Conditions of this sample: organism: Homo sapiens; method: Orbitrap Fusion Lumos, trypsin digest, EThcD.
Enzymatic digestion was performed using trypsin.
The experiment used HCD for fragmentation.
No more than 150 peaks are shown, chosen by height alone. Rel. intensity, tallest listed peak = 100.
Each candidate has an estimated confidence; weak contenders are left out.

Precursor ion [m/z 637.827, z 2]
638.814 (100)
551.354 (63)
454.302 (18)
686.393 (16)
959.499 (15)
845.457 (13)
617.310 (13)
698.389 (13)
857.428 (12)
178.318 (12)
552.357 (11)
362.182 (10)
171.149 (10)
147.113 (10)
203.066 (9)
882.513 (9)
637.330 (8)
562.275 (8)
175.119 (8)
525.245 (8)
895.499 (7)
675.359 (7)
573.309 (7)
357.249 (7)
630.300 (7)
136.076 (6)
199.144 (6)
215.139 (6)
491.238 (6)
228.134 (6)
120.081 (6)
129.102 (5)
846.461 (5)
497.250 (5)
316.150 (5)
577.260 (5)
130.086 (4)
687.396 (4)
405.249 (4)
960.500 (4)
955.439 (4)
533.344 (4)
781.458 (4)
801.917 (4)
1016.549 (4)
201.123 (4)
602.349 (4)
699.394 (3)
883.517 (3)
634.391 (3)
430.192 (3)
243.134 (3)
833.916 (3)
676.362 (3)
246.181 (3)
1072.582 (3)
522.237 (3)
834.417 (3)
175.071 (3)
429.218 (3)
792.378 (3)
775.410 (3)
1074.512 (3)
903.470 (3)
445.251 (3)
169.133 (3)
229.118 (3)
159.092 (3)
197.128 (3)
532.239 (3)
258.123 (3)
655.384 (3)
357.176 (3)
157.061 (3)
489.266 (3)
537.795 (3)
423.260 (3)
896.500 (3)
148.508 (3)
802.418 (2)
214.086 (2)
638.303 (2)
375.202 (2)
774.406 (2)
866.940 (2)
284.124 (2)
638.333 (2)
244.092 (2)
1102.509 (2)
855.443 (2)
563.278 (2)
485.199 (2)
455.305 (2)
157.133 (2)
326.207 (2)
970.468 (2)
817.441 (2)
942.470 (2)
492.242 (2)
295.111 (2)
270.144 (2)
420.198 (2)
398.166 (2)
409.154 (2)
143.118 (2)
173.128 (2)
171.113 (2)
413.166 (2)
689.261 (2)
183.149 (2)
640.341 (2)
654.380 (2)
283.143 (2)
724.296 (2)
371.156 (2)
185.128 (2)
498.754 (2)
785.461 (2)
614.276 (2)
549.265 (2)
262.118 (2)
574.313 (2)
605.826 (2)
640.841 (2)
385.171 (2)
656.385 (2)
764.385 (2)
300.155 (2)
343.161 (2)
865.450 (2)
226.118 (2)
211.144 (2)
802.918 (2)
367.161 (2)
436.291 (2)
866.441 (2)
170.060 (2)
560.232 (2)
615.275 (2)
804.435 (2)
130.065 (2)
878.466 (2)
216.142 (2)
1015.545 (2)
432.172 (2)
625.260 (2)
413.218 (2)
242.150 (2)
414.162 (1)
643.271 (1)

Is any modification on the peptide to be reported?
Yes. To report: oxidation on M6.

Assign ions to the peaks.
147.113 -> y1 +K, 357.249 -> y3 +PL, 454.302 -> y4 +P, 551.354 -> y5 +P, 698.389 -> y6 +M[+15.9949], 845.457 -> y7 +F, 959.499 -> y8 +N, 1072.582 -> y9 +L, 203.066 -> b2 +SD, 316.150 -> b3 +L, 430.192 -> b4 +N, 577.260 -> b5 +F, 724.296 -> b6 +M[+15.9949], 129.102 -> y1-H2O, 130.086 -> y1-NH3, 436.291 -> y4-H2O, 634.391 -> y6-CH4SO, 781.458 -> y7-CH4SO, 895.499 -> y8-CH4SO, 942.470 -> y8-NH3, 413.166 -> b4-NH3, 560.232 -> b5-NH3, 175.071 -> a2, 549.265 -> a5, 605.826 -> parent-CH4SO 2+, 343.161 -> internal DLN, 375.202 -> internal LNF, 405.249 -> internal PPPL, 409.154 -> internal NFM[+15.9949], 522.237 -> internal LNFM[+15.9949], 120.081 -> immonium F, 455.305 -> y4 isotope, 552.357 -> y5 isotope, 699.394 -> y6 isotope, 846.461 -> y7 isotope, 896.500 -> y8-CH4SO isotope, 960.500 -> y8 isotope

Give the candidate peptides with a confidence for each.
SDLNFM[+15.9949]PPPLK
Conf.: 99%

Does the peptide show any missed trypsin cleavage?
None were missed.